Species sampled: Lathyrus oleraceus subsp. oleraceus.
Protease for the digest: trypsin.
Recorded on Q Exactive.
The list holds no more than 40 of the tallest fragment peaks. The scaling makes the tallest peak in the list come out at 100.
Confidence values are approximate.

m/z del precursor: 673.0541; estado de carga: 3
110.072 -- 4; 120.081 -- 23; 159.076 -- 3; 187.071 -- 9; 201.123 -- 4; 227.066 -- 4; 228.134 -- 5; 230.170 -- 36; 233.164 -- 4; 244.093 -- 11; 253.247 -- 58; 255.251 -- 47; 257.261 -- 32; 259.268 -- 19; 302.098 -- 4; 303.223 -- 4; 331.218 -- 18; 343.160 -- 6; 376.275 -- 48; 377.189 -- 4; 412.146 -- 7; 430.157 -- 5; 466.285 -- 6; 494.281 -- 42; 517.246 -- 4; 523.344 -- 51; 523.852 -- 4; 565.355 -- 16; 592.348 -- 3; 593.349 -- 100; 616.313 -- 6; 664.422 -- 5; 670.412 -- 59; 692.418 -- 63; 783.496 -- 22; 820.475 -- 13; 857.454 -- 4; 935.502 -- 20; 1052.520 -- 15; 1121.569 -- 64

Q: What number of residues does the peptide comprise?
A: Length: 13 residues.

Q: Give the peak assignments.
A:
ion	m/z
y1	376.28
y2	523.34
y3	670.41
y4	783.50
b1	331.22
b2	494.28
b3	593.35
b4	692.42
b5	820.48
b6	935.50
b8	1121.57
a1	303.22
a2	466.29
a3	565.36
a4	664.42
int(DA-CO)	159.08
int(DA)	187.07
int(VQ)	228.13
int(QD)	244.09
int(DAD)	302.10
int(VQD)	343.16
int(QDAD)	430.16
imm(F)	120.08
cleaved tag	230.17

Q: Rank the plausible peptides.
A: (+229.16)-TYVVQDADIIFFK(+229.16)
P(correct): 0.99

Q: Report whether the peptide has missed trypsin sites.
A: No missed cleavages.